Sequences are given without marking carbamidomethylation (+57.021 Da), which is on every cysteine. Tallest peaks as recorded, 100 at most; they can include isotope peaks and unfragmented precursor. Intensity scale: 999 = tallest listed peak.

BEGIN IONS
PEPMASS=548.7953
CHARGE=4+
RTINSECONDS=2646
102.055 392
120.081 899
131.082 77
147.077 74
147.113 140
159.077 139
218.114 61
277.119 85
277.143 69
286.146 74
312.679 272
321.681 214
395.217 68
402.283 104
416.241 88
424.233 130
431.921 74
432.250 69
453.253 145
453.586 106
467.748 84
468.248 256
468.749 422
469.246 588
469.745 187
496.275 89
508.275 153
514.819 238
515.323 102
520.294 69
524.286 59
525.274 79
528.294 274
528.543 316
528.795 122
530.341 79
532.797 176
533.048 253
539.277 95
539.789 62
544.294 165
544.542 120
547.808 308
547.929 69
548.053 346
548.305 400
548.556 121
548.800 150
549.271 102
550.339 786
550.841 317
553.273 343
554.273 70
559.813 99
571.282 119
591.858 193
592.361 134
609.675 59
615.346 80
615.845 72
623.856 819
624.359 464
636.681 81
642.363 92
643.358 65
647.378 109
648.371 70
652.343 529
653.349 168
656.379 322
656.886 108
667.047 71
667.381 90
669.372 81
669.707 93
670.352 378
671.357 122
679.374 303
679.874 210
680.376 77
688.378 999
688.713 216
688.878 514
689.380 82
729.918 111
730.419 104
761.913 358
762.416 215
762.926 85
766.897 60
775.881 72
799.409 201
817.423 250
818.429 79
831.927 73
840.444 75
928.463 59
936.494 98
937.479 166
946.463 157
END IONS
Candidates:
* EGVREVFEM(+15.99)ATRAGLQVRK (prob. 0.99)
Calculated monoisotopic mass: 2191.1532 Da; Explained intensity: 59%; Bonds covered: 9 of 18; From protein: Rho-related GTP-binding protein RhoC (RHOC, P08134); Position in protein: 165-183; Precursor neutral mass: 2191.152 Da; Order taken from the database: E1-G2, V3-E5, M9-A10, T11-L15, V17-R18
Annotated peaks: 147.11 is y1, 402.28 is y3, 530.34 is y4, 514.82 is y9 2+, 623.86 is y11 2+, 416.24 is y11 3+, 688.38 is y12 2+, 761.91 is y13 2+, 508.28 is y13 3+, 669.37 is y17 3+, 571.28 is b5, 286.15 is b5 2+, 670.35 is b6, 817.42 is b7, 946.46 is b8, 591.86 is y11-CH4SO 2+, 615.35 is y11-NH3 2+, 656.38 is y12-CH4SO 2+, 679.37 is y12-H2O 2+, 729.92 is y13-CH4SO 2+, 424.23 is b4-H2O, 553.27 is b5-H2O, 277.14 is b5-H2O 2+, 652.34 is b6-H2O, 799.41 is b7-H2O, 928.46 is b8-H2O, 102.06 is a1, 159.08 is a2, 642.36 is a6, 532.80 is parent-CH4SO 4+, 544.29 is parent-H2O 4+, 544.54 is parent-NH3 4+, 548.80 is parent 4+, 277.12 is FE internal, 120.08 is imm(F), 515.32 is y9 2+ 13C, 533.05 is parent-CH4SO 4+ 13C, 554.27 is b5-H2O 13C, 592.36 is y11-CH4SO 2+ 13C, 615.85 is y11-NH3 2+ 13C, 624.36 is y11 2+ 13C, 653.35 is b6-H2O 13C, 656.89 is y12-CH4SO 2+ 13C, 669.71 is y17 3+ 13C, 671.36 is b6 13C, 679.87 is y12-H2O 2+ 13C, 680.38 is y12-H2O 2+ 13C2, 688.88 is y12 2+ 13C, 689.38 is y12 2+ 13C2, 730.42 is y13-CH4SO 2+ 13C, 762.42 is y13 2+ 13C, 818.43 is b7 13C

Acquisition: Sample species: Homo sapiens. Enzymatic digestion was performed using trypsin. Fragmentation was done with HCD.